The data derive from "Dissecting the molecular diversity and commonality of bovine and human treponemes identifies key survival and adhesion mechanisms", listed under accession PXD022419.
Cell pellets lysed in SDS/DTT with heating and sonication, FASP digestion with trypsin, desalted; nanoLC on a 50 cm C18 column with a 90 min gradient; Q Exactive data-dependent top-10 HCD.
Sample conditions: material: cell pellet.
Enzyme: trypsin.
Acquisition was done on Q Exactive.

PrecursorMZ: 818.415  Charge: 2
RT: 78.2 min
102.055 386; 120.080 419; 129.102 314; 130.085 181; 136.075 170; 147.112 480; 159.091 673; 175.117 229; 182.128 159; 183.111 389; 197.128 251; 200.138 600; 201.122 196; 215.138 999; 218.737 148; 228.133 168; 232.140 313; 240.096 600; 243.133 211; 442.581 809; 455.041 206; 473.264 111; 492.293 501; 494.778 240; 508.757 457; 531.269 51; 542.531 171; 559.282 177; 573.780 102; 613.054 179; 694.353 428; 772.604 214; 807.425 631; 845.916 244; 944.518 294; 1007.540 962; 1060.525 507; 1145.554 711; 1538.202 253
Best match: ELEQESIISDLFGR (confident)
Chemical formula: C71H114N18O26
Matched intensity: 36%
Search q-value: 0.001
Measured neutral mass: 1634.815 Da
Order not fixed by the main ion series: E1-L2, E3-E5, S6-I7, S9-D10, L11-F12
Peak annotations:
215.14	a2
1007.54	y9
807.43	y7
492.29	y4
694.35	y6
120.08	Imm-F
102.06	a1
232.14	y2
175.12	y1
243.13	b2